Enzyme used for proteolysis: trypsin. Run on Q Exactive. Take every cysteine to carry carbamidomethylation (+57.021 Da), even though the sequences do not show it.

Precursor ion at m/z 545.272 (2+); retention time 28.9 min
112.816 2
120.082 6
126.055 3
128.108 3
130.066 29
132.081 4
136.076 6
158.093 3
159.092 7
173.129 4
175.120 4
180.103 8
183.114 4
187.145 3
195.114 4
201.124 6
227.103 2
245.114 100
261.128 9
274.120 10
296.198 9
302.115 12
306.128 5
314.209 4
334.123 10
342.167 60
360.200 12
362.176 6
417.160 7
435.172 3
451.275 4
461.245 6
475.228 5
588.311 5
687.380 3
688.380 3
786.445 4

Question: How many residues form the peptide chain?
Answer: The peptide has 9 residues.

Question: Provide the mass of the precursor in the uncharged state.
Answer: 1088.529 Da, i.e. (m/z − 1.00728) × 2.

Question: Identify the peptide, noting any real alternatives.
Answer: VTIM[+15.9949]WTPPE
Confidence: fairly high

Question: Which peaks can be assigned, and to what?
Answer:
y2 245.114
y3 342.167
int. M[+15.9949]W 334.123
int. IM[+15.9949] 261.128
b3-H2O 296.198
int. M[+15.9949]WT-H2O 417.160
imm W 159.092
b4 461.245
b2 201.124
int. TIM[+15.9949] 362.176
int. M[+15.9949]W-CO 306.128
a2 173.129
b3 314.209
int. PP 195.114
b2-H2O 183.114
int. M[+15.9949]WT 435.172
y2-H2O 227.103

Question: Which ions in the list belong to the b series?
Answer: b2, b3 and b4.